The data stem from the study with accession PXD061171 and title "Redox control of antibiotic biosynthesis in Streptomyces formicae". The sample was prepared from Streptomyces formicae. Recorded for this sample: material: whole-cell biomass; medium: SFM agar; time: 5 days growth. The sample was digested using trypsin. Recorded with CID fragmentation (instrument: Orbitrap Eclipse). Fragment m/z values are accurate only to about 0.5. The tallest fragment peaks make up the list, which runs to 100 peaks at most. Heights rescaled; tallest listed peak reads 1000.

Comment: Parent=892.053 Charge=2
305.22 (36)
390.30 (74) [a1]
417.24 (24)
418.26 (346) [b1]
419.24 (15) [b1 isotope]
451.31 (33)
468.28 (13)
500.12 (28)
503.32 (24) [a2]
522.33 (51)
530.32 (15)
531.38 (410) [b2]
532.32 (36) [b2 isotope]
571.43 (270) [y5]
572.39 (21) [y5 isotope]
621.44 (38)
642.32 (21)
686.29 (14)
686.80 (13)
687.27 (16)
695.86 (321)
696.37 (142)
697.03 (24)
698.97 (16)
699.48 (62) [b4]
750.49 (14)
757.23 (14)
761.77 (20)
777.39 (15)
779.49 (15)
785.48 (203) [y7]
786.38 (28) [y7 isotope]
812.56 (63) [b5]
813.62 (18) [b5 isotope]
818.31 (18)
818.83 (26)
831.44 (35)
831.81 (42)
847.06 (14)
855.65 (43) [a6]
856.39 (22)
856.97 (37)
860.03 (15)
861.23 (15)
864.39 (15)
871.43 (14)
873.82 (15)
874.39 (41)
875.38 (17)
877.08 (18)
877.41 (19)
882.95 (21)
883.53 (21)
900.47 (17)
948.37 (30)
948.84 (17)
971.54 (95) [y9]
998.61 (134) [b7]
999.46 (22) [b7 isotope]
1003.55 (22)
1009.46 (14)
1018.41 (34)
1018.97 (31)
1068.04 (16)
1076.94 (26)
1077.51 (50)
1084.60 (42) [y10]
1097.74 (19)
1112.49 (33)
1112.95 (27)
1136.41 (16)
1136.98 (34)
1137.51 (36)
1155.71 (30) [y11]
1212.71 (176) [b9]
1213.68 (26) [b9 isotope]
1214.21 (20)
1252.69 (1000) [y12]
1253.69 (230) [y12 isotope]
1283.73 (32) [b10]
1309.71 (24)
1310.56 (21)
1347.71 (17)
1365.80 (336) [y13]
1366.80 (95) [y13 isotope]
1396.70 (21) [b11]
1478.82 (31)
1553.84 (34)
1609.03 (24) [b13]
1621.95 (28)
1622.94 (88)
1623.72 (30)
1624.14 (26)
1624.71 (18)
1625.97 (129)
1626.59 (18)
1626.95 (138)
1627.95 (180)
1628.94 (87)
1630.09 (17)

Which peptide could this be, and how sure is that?
1. [TMTpro]-LLPAIADVDAILVR 99%